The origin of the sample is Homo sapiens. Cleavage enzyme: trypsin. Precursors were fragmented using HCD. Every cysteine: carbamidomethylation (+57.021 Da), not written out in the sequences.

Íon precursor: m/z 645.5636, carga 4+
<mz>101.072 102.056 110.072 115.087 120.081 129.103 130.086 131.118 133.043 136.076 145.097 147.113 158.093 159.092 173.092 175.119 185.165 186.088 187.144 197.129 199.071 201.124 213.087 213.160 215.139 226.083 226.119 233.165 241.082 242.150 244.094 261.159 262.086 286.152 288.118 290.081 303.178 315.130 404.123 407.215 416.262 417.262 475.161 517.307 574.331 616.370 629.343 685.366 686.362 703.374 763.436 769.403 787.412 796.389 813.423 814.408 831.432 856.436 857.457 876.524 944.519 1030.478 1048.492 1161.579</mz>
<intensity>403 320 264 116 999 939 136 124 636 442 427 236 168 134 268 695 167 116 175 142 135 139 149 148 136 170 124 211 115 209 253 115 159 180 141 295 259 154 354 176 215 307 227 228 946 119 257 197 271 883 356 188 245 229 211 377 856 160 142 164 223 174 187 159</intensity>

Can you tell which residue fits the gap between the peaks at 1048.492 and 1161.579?
Subtraction gives 113.087, which matches the residue mass of leucine or isoleucine (L/I) (113.084).

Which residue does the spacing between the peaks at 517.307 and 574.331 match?
Between the peaks lies a gap of 57.024, matching glycine (G), for which the residue mass is 57.021.

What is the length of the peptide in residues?
A total of 22 residues.

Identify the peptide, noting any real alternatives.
{"FLRPDGTCTLCENALQEGTLQR": "confident"}

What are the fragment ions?
175.119 is y1; 303.178 is y2; 416.262 is y3; 517.307 is y4; 574.331 is y5; 703.374 is y6; 831.432 is y7; 944.519 is y8; 261.159 is b2; 417.262 is b3; 629.343 is b5; 686.362 is b6; 787.412 is b7; 1048.492 is b9; 1161.579 is b10; 158.093 is y1-NH3; 286.152 is y2-NH3; 685.366 is y6-H2O; 813.423 is y7-H2O; 814.408 is y7-NH3; 407.215 is y7-H2O++; 769.403 is b7-H2O; 1030.478 is b9-H2O; 233.165 is a2; 186.088 is internal NA; 187.144 is internal TL-CO; 197.129 is internal TL-H2O; 213.087 is internal PD; 215.139 is internal TL; 226.083 is internal EN-H2O; 242.150 is internal LQ; 244.094 is internal EN; 262.086 is internal TC; 288.118 is internal EGT; 290.081 is internal CE; 315.130 is internal ENA; 404.123 is internal CEN; 475.161 is internal CENA; 101.072 is immonium Q; 102.056 is immonium E; 120.081 is immonium F; 133.043 is immonium C(cam)

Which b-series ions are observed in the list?
b2, b3, b5, b6, b7, b9 and b10.

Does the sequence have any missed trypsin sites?
Zero missed sites.

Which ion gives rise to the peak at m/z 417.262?
The peak at m/z 417.262 is b3: the first 3 residues (FLR), charge 1+.

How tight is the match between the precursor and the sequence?
The theoretical value, m/z 645.5640, yields a relative error of -0.6 ppm.